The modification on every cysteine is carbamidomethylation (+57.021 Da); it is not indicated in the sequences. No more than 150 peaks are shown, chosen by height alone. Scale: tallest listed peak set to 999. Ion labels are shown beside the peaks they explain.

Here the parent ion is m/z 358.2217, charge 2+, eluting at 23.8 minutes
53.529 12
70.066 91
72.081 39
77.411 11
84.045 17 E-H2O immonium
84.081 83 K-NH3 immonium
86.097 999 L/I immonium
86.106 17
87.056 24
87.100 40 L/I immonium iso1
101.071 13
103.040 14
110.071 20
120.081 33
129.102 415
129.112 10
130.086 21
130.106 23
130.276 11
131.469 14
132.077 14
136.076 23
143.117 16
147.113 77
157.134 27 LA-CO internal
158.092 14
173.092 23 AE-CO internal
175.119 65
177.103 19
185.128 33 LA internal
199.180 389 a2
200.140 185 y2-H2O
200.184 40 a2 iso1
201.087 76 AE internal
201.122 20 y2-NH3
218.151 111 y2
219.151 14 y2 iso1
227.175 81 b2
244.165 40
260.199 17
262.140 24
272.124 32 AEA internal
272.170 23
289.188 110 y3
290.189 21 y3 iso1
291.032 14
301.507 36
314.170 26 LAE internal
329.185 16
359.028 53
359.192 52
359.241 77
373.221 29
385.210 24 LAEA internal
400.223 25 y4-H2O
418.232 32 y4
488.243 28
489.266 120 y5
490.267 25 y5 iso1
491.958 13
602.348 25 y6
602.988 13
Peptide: LLAEAKA
Estimated probability: 80%
Close rivals: LAELAAK 15%
More than one peptide fits the precursor and some of the fragments.

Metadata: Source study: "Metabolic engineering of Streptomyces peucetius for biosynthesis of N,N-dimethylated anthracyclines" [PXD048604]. The sample originates from Streptomyces peucetius subsp. caesius. Proteolysis was carried out with trypsin. Instrument: Q Exactive HF, HCD.